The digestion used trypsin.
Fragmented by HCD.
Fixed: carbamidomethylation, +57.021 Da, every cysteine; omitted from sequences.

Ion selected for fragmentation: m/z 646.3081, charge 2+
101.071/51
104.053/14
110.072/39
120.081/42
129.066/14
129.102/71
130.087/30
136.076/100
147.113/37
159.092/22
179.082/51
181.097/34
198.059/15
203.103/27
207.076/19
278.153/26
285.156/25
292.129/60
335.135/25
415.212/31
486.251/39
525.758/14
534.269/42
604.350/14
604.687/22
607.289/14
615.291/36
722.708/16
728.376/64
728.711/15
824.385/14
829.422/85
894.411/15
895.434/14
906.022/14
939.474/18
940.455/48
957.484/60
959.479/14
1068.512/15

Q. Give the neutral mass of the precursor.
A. Computed: 1290.602 Da. Method: (m/z − 1.00728) × 2.

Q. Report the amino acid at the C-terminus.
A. The residue is lysine (K).

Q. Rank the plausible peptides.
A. [Carbamyl]-YQQTLEAHMK (99%)

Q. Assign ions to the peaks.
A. 147.11 [y1] | 278.15 [y2] | 415.21 [y3] | 486.25 [y4] | 615.29 [y5] | 728.38 [y6] | 829.42 [y7] | 957.48 [y8] | 207.08 [b1] | 335.14 [b2] | 129.10 [y1-H2O] | 130.09 [y1-NH3] | 939.47 [y8-H2O] | 940.46 [y8-NH3] | 1068.51 [y9-NH3] | 534.27 [y9-H2O²⁺] | 179.08 [a1] | 101.07 [immonium Q] | 104.05 [immonium M] | 110.07 [immonium H] | 136.08 [immonium Y]